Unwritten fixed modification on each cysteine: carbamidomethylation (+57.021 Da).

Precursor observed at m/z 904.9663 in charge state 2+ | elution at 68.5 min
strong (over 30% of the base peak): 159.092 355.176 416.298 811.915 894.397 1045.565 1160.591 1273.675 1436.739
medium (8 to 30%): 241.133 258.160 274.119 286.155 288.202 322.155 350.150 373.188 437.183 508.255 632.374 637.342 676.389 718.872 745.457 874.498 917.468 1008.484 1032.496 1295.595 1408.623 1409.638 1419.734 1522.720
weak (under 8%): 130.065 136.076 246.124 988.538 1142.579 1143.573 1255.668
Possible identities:
#1 VSWYLDGNEITDLRK (secure)
Modified residues: none
Formula: C81H125N21O26
Explained intensity: 75%
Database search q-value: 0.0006
Protein: Titin (Ttn, A2ASS6)
Annotation:
| m/z | ion |
|---|---|
| 136.076 | imm. Y |
| 159.092 | imm. W |
| 246.124 | internal-SW-28 |
| 274.119 | internal-SW |
| 322.155 | internal-WY-28 |
| 350.150 | internal-WY |
| 355.176 | b3-18 |
| 373.188 | b3 |
| 416.298 | y3 |
| 437.183 | internal-SWY |
| 632.374 | y5 |
| 637.342 | y11(2+) |
| 718.872 | y12(2+) |
| 745.457 | y6 |
| 811.915 | y13(2+) |
| 874.498 | y7 |
| 988.538 | y8 |
| 1045.565 | y9 |
| 1142.579 | y10-18 |
| 1143.573 | y10-17 |
| 1160.591 | y10 |
| 1255.668 | y11-18 |
| 1273.675 | y11 |
| 1436.739 | y12 |

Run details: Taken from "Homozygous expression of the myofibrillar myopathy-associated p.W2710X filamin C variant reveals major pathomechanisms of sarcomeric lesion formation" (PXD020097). The specimen is from Mus musculus. Conditions of this sample: material: soleus muscle fiber sarcoplasm, laser-microdissected; extract: tryptic digest. Enzymatic digestion was performed using trypsin. For these measurements the instrument was Q Exactive.